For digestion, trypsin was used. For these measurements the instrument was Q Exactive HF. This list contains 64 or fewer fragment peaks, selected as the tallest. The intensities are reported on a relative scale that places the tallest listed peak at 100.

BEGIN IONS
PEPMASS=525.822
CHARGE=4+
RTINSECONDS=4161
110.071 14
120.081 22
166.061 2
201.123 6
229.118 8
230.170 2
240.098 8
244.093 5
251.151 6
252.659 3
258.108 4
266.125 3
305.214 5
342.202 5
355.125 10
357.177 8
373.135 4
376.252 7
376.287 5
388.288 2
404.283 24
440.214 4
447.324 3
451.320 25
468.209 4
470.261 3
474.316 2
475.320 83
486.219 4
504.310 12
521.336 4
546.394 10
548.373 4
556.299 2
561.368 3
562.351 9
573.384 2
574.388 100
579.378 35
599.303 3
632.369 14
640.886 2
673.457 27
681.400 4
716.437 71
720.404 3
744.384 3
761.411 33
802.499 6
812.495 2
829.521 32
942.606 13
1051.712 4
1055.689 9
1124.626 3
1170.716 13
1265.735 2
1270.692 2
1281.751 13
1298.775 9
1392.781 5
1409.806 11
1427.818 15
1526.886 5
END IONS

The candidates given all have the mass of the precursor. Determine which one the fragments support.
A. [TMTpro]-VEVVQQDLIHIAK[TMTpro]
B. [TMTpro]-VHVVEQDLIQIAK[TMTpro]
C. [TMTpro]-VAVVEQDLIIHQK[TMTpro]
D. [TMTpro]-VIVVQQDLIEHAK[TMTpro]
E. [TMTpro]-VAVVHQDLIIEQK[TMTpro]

[TMTpro]-VAVVEQDLIIHQK[TMTpro], listed as C. Ion matches (b and y): 2 for A, 4 for B, 15 for C, 2 for D and 8 for E.

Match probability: 99%
Annotation:
- 574.388: b3
- 475.320: b2
- 716.437: y3
- 579.378: y2
- 829.521: y4
- 673.457: b4
- 451.320: y1
- 404.283: b1
- 1427.818: y9
- 110.071: Imm-H
- 1281.751: y8-NH3
- 1170.716: y7
- 942.606: y5
- 1409.806: y9-H2O
- 355.125: int EQD-H2O
- 546.394: a3
- 1298.775: y8
- 1055.689: y6
- 562.351: y2-NH3
- 229.118: int VE
- 357.177: int VEQ
- 240.098: int EQ-H2O
- 201.123: int VE-CO
- 802.499: b5
- 251.151: int IH
- 305.214: whole tag
- 342.202: int DLI
- 376.287: a1
- 244.093: int QD
- 1526.886: y10
- 258.108: int EQ
- 373.135: int EQD
- 486.219: int EQDL
- 266.125: int HQ
- 561.368: y2-H2O
- 447.324: a2
- 470.261: int QDLI
- 640.886: y8-H2O²⁺
- 812.495: y4-NH3